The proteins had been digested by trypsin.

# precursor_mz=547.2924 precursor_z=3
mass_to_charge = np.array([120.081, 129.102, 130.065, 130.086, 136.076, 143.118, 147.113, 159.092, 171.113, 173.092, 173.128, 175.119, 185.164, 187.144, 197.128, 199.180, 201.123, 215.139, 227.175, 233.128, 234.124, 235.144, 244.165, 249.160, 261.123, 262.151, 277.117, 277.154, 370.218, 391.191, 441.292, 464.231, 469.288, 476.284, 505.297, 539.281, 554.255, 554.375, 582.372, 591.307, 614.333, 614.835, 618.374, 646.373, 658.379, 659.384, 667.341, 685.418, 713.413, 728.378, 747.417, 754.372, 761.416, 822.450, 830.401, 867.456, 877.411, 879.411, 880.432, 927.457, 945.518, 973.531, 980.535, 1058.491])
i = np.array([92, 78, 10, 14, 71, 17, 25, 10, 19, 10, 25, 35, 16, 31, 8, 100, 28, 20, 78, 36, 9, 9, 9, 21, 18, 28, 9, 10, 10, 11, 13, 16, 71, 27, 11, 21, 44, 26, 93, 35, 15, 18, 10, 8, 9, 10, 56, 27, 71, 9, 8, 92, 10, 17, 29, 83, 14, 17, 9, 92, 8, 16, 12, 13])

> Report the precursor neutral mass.
Evaluating 3 × (m/z − 1.00728) gives 1638.855 Da.

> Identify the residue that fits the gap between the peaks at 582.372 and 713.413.
For a gap of 131.041, the match is methionine (M), with residue mass 131.040.

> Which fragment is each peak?
120.081 is b2-NH3 2+, 136.076 is imm(Y), 175.119 is y1, 233.128 is internal-PY-CO, 235.144 is b4 2+, 249.160 is internal-YL-CO, 261.123 is internal-PY, 262.151 is y2, 277.154 is internal-YL, 370.218 is b3, 391.191 is y3, 441.292 is a4, 464.231 is y7 2+, 469.288 is b4, 554.255 is y4, 554.375 is a5, 582.372 is b5, 667.341 is y5, 685.418 is a6, 713.413 is b6, 830.401 is y6, 927.457 is y7, 973.531 is b8, 1058.491 is y8

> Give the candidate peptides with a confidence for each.
RVNVIMPYLYESR
Estimated confidence: confident

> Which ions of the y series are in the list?
y1, y2, y3, y4, y5, y6, y7 and y8.

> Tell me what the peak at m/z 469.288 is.
m/z 469.288 is labelled b4, which refers to the first 4 residues (RVNV), charge 1+.

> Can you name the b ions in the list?
b3, b4, b5, b6 and b8.